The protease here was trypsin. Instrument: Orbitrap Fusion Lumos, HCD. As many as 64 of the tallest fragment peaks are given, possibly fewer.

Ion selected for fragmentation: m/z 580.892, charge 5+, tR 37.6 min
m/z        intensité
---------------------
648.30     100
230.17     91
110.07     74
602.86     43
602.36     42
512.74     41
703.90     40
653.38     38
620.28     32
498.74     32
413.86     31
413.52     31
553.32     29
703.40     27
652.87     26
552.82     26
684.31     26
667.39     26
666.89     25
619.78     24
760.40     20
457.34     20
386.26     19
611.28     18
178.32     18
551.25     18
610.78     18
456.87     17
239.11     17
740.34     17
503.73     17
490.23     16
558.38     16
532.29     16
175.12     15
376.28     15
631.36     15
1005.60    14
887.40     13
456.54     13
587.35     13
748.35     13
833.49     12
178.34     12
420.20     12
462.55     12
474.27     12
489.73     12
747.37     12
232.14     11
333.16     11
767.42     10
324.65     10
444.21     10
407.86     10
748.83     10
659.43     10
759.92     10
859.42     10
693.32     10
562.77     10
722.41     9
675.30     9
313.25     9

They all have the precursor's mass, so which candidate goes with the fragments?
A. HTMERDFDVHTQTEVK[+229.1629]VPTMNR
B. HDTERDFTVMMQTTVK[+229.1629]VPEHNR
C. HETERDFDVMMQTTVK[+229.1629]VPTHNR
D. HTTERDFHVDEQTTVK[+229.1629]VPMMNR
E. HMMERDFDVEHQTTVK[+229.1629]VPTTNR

Option D, HTTERDFHVDEQTTVK[+229.1629]VPMMNR.

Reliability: near certain
Explained peaks: 110.07 (immonium H); 175.12 (y1); 230.17 (tag ion); 239.11 (b2); 324.65 (y5(2+)); 413.52 (b10(3+)); 413.86 (b10(3+)+i); 420.20 (y3); 444.21 (b7(2+)); 456.54 (b11(3+)); 456.87 (b11(3+)+i); 457.34 (int(VK[+229.1629])); 503.73 (b8-H2O(2+)); 512.74 (b8(2+)); 551.25 (y4); 552.82 (y7(2+)); 553.32 (y7(2+)+i); 558.38 (int(TVK[+229.1629])); 610.78 (b10-H2O(2+)); 611.28 (b10-H2O(2+)+i); 619.78 (b10(2+)); 620.28 (b10(2+)+i); 648.30 (y5); 652.87 (y9(2+)); 653.38 (y9(2+)+i); 659.43 (int(TTVK[+229.1629])); 675.30 (b11-H2O(2+)); 684.31 (b11(2+)); 703.40 (y10(2+)); 703.90 (y10(2+)+i); 740.34 (b6); 747.37 (y6); 767.42 (y11(2+)); 887.40 (b7)